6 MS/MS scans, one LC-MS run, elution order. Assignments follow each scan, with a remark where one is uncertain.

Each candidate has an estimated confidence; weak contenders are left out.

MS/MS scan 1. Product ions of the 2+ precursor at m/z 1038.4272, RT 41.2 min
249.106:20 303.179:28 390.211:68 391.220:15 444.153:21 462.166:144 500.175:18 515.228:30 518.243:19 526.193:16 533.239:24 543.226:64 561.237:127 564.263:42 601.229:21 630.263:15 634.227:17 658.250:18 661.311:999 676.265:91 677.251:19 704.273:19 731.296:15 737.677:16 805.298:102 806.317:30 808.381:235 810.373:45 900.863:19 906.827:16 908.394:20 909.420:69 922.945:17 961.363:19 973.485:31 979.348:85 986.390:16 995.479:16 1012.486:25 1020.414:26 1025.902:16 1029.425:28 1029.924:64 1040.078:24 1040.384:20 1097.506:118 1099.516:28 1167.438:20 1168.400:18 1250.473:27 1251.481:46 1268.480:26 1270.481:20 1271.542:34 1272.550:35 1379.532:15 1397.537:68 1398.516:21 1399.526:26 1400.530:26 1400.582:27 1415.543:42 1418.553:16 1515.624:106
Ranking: {"TC(+71.04)ADVDEC(+71.04)STTFPC(+71.04)SQR": 0.99}
Monoisotopic mass: 2074.8394 Da | Precursor error: +0.2 ppm | Bonds covered: 12 of 16 | Protein match: Prolow-density lipoprotein receptor-related protein 1 (LRP1, Q07954) | Residues: 2979-2995 | Measured neutral mass: 2074.840 Da
Peak assignments: y2 = 303.179, y3 = 390.211, b4-H2O = 444.153, b4 = 462.166, a5 = 533.239, b5-H2O = 543.226, b5 = 561.237, y4 = 564.263, b6-H2O = 658.250, y5 = 661.311, b6 = 676.265, b7 = 805.298, y6 = 808.381, y15²⁺ = 900.863, y7 = 909.420, b8 = 979.348, precursor-H2O²⁺ = 1029.425, precursor-NH3²⁺ = 1029.924, y9 = 1097.506, b10 = 1167.438, b11-H2O = 1250.473, b11 = 1268.480, y10 = 1271.542, y10 M+1 = 1272.550, b12-H2O = 1397.537, y11 = 1400.582, b12 = 1415.543, y12 = 1515.624

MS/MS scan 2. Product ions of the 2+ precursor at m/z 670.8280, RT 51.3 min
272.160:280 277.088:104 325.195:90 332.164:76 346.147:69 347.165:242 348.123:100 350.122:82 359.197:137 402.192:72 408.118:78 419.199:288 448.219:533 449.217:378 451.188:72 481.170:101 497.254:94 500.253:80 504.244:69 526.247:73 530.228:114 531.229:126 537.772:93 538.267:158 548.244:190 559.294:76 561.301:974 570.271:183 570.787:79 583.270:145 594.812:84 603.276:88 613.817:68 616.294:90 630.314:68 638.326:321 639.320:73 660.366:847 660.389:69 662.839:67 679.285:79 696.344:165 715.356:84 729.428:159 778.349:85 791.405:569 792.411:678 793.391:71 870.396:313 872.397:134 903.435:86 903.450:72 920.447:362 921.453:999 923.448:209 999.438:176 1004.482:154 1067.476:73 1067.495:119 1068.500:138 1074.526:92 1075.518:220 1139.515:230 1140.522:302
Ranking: {"EVIEC(+71.04)LYAC(+71.04)R": 0.98}
Monoisotopic mass: 1339.6264 Da | Precursor error: +11.2 ppm | Bonds covered: 5 of 9 | Protein match: Calsyntenin-3 (CLSTN3, Q9BQT9) | Residues: 541-550 | Measured neutral mass: 1339.641 Da
Peak assignments: y3-H2O = 402.192, y8-NH3²⁺ = 548.244, y4 = 583.270, y5 = 696.344, y6 = 870.396, b7-H2O = 903.435, b7 = 921.453, y7 = 999.438

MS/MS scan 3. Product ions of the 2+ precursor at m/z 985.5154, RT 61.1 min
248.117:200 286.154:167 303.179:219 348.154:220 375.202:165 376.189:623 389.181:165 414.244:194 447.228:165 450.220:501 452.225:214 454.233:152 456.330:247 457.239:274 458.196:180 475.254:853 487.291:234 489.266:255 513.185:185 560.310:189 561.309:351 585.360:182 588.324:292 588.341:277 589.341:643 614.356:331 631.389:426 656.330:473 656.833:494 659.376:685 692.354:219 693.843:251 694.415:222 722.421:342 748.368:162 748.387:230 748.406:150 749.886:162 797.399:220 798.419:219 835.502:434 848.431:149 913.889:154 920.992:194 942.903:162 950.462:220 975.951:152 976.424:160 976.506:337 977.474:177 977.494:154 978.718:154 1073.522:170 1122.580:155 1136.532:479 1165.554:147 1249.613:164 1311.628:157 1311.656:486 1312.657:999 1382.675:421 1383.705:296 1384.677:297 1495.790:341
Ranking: {"EFVVIAPAAHSDAVLSESK": 0.90}
Monoisotopic mass: 1969.0157 Da | Precursor error: +0.3 ppm | Bonds covered: 7 of 18 | Protein match: Rab3 GTPase-activating protein catalytic subunit (RAB3GAP1, Q15042) | Residues: 126-144 | Measured neutral mass: 1969.016 Da
Peak assignments: b3 = 376.189, y4 = 450.220, b4-H2O = 457.239, b4 = 475.254, b5 = 588.341, y13²⁺ = 656.330, y13²⁺ M+1 = 656.833, b6 = 659.376, y15²⁺ = 748.387, y8 = 848.431, y18²⁺ = 920.992, precursor-H2O²⁺ = 976.506, b11 = 1122.580, y13 = 1311.656, y14 = 1382.675, y15 = 1495.790
Probably mixed in: LASTLVHLGEYQAAVDGAR [z=2] - y3 = 303.179, b6 = 585.360, b7 = 722.421, b8 = 835.502, y9 = 950.462, y11 = 1136.532, y12 = 1249.613

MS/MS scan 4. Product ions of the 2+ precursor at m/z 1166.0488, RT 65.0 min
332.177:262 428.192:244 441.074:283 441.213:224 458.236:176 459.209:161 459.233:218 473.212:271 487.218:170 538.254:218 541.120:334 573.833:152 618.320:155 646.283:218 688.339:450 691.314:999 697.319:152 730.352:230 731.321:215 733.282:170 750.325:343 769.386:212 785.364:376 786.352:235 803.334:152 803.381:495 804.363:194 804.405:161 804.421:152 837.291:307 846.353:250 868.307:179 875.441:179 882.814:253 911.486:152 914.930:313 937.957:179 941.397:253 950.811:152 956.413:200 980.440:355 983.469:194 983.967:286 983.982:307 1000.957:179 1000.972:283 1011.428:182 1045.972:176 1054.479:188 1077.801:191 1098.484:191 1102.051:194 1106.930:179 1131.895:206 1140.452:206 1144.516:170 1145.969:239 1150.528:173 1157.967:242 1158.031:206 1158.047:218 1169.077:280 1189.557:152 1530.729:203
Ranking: {"SVGSQWASPENPC(+71.04)LINEC(+71.04)VR": 0.60}
Measured neutral mass: 2330.083 Da
Peak assignments: b5-H2O = 441.213, y5 = 691.314, b8-H2O = 785.364, b8-NH3 = 786.352, b8 = 803.381, y6 = 804.405, y16²⁺ = 1000.972

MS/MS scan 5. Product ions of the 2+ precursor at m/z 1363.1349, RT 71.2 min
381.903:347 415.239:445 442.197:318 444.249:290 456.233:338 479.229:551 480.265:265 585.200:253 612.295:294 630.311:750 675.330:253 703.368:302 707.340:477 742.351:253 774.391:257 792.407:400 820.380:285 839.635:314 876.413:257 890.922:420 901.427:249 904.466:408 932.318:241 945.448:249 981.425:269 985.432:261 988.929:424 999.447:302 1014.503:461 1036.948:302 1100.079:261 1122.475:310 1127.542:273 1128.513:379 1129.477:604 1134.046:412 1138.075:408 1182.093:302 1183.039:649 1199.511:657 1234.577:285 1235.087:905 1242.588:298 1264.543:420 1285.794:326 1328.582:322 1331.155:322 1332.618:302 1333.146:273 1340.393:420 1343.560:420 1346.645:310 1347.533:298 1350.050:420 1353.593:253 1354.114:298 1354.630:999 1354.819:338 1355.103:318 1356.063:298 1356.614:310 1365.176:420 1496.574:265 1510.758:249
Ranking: {"EQTTGLAAELQQQQAEYEDLM(+15.99)GQK": 0.90}
Monoisotopic mass: 2724.2549 Da | Precursor error: +0.1 ppm | Bonds covered: 7 of 23 | Protein match: GRIP1-associated protein 1 (GRIPAP1, Q4V328) | Residues: 361-384 | Measured neutral mass: 2724.255 Da
Peak assignments: b4-H2O = 442.197, y4 = 479.229, b6-H2O = 612.295, b6 = 630.311, y6 = 707.340, b9 = 901.427, y8-H2O = 981.425, y8 = 999.447, b10 = 1014.503, y22²⁺ = 1234.577, precursor-NH3²⁺ = 1354.630

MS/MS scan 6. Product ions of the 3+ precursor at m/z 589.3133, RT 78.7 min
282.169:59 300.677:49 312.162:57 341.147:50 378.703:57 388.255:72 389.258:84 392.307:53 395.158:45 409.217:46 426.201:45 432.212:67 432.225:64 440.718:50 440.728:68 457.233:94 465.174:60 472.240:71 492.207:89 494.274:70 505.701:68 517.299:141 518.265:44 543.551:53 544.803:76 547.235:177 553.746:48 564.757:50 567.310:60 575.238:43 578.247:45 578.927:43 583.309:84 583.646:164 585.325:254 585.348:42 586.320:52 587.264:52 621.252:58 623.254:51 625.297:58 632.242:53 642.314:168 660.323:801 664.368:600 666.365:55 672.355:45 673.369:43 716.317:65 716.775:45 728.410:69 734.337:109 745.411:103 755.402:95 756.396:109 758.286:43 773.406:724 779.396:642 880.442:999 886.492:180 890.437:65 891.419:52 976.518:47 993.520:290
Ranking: {"TSKDDLLLTDFEGALK": 0.99}
Monoisotopic mass: 1764.9145 Da | Precursor error: +2.0 ppm | Bonds covered: 9 of 15 | Protein match: Rab GTPase-activating protein 1 (RABGAP1, Q9Y3P9) | Residues: 766-781 | Measured neutral mass: 1764.918 Da
Peak assignments: y4 = 388.255, b4 = 432.212, y8²⁺ = 440.728, int(DDLL) = 457.233, int(KDDL) = 472.240, b9²⁺ = 494.274, y5 = 517.299, y10-H2O²⁺ = 544.803, b5 = 547.235, precursor-H2O³⁺ = 583.309, precursor-NH3³⁺ = 583.646, b6-H2O = 642.314, b6 = 660.323, y6 = 664.368, a7 = 745.411, b7-H2O = 755.402, b7 = 773.406, y7 = 779.396, y8 = 880.442, b8 = 886.492, y9 = 993.520

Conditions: This sample is of Homo sapiens origin. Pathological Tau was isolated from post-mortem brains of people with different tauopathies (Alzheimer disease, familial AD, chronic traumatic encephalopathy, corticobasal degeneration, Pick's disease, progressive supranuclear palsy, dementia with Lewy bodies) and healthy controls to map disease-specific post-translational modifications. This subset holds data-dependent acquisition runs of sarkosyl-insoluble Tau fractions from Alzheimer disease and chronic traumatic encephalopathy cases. Sample details: material: cerebral cortex; clinical group: chronic traumatic encephalopathy; extract: sarkosyl-insoluble fraction. Cleaved with trypsin. Note that the instrument was timsTOF Pro.